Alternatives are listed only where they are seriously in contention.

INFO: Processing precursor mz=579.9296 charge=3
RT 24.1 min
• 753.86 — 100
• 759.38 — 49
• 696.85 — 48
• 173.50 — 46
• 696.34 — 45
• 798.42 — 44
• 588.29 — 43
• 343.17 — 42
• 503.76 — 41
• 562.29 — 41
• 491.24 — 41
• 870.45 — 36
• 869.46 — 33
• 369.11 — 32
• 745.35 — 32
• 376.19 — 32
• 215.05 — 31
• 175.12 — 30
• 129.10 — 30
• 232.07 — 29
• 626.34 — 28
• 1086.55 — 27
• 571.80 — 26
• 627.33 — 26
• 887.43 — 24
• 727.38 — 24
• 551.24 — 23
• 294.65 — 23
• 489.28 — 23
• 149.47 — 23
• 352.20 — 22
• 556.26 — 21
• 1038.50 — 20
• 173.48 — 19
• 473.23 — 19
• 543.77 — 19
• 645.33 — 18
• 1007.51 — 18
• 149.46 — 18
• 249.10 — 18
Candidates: {"AC[Carbamidomethyl]DGNVDHAATHISNR": "almost certain, 99%"}
Modifications: carbamidomethylation on C2; Formula: C68H108N26O26S; Precursor mass error: +1.2 ppm; Matched intensity: 42%; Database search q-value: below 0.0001; Organism: Mus musculus; Precursor neutral mass: 1736.767 Da; Order not shown by the fragments: A1-C2, G4-D7, S14-N15
Annotated peaks: 175.12 y1 | 232.07 b2 | 352.20 internal THI | 376.19 y3 | 489.28 y4 | 503.76 y9++ | 626.34 y5 | 696.34 y13++ | 696.85 y13++ isotope | 727.38 y6 | 745.35 y14-NH3++ | 753.86 y14++ | 798.42 y7 | 869.46 y8

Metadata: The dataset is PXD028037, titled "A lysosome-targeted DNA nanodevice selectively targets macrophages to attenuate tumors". Organism(s): Mus musculus. The study asks why tumor-associated macrophages cross-present antigens poorly, linking this to hyperactive lysosomal cysteine protease activity, and tests a lysosome-targeted DNA nanodevice (E64-DNA) that inhibits these proteases in mouse tumor models. Proteomics compared whole-cell lysates of M1 and M2 bone marrow-derived macrophages and sorted M1-like and M2-like tumor-associated macrophages. For digestion, trypsin was used. Data were collected with HCD fragmentation on Orbitrap Fusion Lumos.